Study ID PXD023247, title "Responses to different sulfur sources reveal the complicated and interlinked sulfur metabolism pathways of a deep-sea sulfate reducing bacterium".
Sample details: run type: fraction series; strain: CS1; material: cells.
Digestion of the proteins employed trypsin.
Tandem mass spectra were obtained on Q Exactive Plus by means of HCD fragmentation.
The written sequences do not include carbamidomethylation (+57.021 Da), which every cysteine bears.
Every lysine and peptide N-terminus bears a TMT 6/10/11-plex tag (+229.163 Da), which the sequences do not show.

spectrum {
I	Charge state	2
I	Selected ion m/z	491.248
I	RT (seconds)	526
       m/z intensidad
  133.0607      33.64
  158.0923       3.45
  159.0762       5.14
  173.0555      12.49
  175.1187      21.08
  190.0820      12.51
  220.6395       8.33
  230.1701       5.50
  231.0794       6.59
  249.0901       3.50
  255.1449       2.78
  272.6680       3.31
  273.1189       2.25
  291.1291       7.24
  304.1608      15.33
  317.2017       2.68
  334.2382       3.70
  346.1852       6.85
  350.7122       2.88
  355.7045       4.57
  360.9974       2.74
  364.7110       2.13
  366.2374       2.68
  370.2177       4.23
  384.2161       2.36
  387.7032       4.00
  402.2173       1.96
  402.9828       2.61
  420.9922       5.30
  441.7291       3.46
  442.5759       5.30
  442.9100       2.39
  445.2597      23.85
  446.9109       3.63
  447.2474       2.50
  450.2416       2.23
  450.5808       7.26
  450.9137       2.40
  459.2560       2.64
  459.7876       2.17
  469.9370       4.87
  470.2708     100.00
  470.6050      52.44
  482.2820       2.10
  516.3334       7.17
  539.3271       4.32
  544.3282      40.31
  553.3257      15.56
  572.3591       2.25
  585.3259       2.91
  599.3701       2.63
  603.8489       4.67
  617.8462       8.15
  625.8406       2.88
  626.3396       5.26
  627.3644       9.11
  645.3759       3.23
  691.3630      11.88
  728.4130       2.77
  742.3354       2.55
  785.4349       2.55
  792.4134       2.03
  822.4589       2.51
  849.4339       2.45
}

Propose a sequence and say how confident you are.
SQVM(+15.99)TGN
How sure: 99%

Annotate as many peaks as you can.
* 133.0607 = y1
* 173.0555 = y2-NH3
* 190.0820 = y2
* 230.1701 = intact tag
* 273.1189 = y3-H2O
* 291.1291 = y3
* 317.2017 = b1
* 445.2597 = b2
* 516.3334 = a3
* 544.3282 = b3
* 627.3644 = b4-CH4SO
* 691.3630 = b4
* 728.4130 = b5-CH4SO
* 785.4349 = b6-CH4SO
* 792.4134 = b5
* 849.4339 = b6